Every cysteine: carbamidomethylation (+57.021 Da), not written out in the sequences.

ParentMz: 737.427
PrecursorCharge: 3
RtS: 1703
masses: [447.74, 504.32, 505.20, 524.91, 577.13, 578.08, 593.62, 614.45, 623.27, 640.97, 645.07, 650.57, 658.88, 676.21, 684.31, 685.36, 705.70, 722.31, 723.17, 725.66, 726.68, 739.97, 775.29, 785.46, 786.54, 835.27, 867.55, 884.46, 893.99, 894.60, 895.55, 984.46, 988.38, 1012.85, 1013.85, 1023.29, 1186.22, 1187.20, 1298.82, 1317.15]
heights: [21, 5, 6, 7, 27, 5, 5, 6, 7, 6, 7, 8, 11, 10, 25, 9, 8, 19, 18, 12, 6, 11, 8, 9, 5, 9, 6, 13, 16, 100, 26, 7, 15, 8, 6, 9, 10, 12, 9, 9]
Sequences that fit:
* QGQEVVVKDGYIPLPAKVAAK (90%)
Mods: none
Share of listed intensity explained: 54%
Measured neutral mass: 2209.259 Da
Peak annotations: 684.31 y7, 894.60 y9, 447.74 y9++, 504.32 y10++, 614.45 y12++, 785.46 y15++, 835.27 y16++, 884.46 y17++, 658.88 b12++, 623.27 b6-H2O, 722.31 b7-H2O, 988.38 b19-H2O++ or b19-NH3++, 685.36 y7 M+1, 895.55 y9 M+1

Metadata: Protein cleavage by trypsin. MS/MS on LTQ Orbitrap, fragmentation by CID. MS2 resolution: low (0.5 m/z tolerance).